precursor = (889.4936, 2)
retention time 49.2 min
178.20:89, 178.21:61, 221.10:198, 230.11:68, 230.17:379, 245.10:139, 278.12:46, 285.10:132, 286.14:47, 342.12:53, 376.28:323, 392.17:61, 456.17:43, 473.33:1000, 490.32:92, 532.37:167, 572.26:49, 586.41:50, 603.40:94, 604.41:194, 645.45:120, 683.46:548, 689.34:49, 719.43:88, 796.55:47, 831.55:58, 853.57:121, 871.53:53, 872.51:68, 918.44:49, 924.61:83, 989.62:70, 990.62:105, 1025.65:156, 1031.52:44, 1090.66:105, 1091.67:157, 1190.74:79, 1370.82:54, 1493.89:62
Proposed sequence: M(ox)HGGGPTVTAGLPLPK(tmt) (prob. 0.98)
Molecular formula: C76[13C]4H133N20[15N]O22S
Calculated mass: 1776.9759 Da
Intensity explained: 65%
Cleavages seen: 11 of 15
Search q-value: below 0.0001
Observed mass: 1776.973 Da
Peak labels: 473.33 y2, 683.46 y4, 230.17 cleaved tag, 376.28 y1, 221.10 b2-64, 1025.65 y8, 285.10 b2, 853.57 y6, 924.61 y7, 230.11 internal-TAG, 1493.89 y14, 392.17 b5-64, 342.12 b3, 586.41 y3, 918.44 b11-64, 689.34 b8-64, 796.55 y5, 278.12 b3-64, 1031.52 b12-64, 456.17 b5

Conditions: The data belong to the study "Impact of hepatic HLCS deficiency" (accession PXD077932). The biological source of the sample is Mus musculus. Conditions of this sample: run type: fraction series; material: liver; genotype: Hlcs floxed; time: 24 h fasted; tmt mix: eGFP-injected control and iCre-injected Hlcs liver knockout; fraction: 3. The peptides come from proteins digested with trypsin. Mass spectrometer Orbitrap Fusion Lumos, fragmentation HCD.